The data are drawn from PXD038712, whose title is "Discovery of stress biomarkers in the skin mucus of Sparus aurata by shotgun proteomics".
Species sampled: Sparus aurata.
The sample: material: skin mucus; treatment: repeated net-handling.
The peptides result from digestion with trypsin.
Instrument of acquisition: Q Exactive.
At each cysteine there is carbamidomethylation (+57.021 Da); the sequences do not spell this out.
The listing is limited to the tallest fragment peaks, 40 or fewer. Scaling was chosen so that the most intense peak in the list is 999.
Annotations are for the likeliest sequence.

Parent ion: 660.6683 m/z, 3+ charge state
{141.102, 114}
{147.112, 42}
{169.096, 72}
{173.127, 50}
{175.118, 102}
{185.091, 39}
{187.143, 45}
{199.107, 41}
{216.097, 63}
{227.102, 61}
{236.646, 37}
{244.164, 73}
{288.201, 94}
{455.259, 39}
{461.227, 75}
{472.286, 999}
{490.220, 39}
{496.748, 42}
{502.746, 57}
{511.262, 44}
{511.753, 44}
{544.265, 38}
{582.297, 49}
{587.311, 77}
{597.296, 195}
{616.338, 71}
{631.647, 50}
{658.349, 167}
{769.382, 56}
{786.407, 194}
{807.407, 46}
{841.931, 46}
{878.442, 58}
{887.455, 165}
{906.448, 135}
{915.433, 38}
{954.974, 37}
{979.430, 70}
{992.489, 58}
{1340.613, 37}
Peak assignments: [(175.118, "y1"), (288.201, "y2"), (472.286, "y4"), (236.646, "y4++"), (587.311, "y5"), (658.349, "y6"), (786.407, "y7"), (887.455, "y8"), (841.931, "y15++"), (906.448, "y16++"), (954.974, "y17++"), (169.096, "b2"), (582.297, "b5"), (878.442, "b8"), (992.489, "b9"), (496.748, "b9++"), (455.259, "y4-NH3"), (769.382, "y7-NH3"), (141.102, "a2"), (185.091, "int(PS)"), (199.107, "int(PE-CO)"), (216.097, "int(NT)"), (227.102, "int(PE)"), (511.262, "int(PEQR)")]
Sequence: APEQRPAQNTTQADPSLR - 0.99
PTMs: none | Chemical formula: C81H134N28O30 | Error: +0.5 ppm | Intensity explained: 74% | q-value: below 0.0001 | Precursor neutral mass: 1978.983 Da | Residues whose order the peaks leave open: Q4-R5, P6-Q8, P15-S16